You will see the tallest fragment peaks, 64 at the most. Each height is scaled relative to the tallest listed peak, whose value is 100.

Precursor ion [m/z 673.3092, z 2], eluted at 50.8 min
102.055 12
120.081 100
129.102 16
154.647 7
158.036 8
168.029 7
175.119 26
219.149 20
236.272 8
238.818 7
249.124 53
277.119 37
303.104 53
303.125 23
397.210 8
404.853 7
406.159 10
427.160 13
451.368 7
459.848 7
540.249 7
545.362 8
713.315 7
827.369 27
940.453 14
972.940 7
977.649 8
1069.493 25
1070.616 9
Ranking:
- FEELNM[Dioxidation]DLFR [probable]
Elemental formula: C59H88N14O20S | Monoisotopic mass: 1344.6020 Da | Error: +1.4 ppm | Cleavages seen: 5 of 9 | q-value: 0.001 | Measured neutral mass: 1344.604 Da | Order taken from the database: F1-E2, M6-F9
Peak annotations: 175.12: y1 +R; 713.32: y5; 827.37: y6 +N; 940.45: y7 +L; 1069.49: y8 +E; 277.12: b2 +FE; 406.16: b3 +E; 249.12: a2; 102.06: E immonium; 120.08: F immonium

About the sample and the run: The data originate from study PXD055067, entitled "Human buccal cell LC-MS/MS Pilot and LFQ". The sample was obtained from Homo sapiens. Recorded for this sample: material: buccal epithelial cells; clinical group: schizophrenia. The peptides come from proteins digested with trypsin. Which instrument and fragmentation? Q Exactive HF-X and HCD.